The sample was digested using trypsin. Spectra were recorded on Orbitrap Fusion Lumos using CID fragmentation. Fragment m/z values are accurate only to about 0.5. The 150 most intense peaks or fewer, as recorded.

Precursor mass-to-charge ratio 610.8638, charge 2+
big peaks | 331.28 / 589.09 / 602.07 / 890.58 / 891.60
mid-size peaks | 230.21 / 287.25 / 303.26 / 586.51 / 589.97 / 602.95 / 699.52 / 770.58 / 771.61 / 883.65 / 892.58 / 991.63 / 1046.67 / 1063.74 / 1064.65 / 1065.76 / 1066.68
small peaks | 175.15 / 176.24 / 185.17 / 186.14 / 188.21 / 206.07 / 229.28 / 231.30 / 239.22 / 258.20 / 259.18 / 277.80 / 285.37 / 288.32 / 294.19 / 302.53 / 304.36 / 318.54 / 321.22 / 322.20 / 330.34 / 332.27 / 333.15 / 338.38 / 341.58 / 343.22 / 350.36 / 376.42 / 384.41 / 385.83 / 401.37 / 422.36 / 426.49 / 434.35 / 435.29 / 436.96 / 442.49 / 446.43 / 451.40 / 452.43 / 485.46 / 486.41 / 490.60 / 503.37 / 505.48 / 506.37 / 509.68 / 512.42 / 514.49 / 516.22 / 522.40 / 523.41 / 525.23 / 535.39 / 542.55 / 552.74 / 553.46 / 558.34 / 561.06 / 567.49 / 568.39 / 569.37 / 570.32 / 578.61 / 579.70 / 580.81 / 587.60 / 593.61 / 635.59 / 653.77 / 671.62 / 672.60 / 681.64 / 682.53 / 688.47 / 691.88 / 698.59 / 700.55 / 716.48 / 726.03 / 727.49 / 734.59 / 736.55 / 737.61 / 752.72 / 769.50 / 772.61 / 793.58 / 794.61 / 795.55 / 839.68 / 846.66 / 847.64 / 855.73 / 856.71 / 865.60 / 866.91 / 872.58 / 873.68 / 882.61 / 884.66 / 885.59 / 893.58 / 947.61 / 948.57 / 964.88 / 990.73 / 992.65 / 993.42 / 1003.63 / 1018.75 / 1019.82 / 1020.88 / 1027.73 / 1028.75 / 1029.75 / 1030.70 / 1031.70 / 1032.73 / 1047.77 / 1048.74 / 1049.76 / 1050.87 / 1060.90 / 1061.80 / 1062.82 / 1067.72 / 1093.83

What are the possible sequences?
[TMT6plex]-TPGTIALYR (0.99)

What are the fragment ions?
175.15	y1
303.26	a1
321.22	y2-NH3
331.28	b1
338.38	y2
434.35	y3-NH3
451.40	y3
452.43	y3 13C
522.40	y4
523.41	y4 13C
586.51	b4
587.60	b4 13C
602.07	p-H2O²⁺
635.59	y5
699.52	b5
700.55	b5 13C
770.58	b6
793.58	y7
794.61	y7 13C
883.65	b7
884.66	b7 13C
890.58	y8
891.60	y8 13C
1028.75	b8-H2O
1029.75	b8-H2O 13C
1046.67	b8
1047.77	b8 13C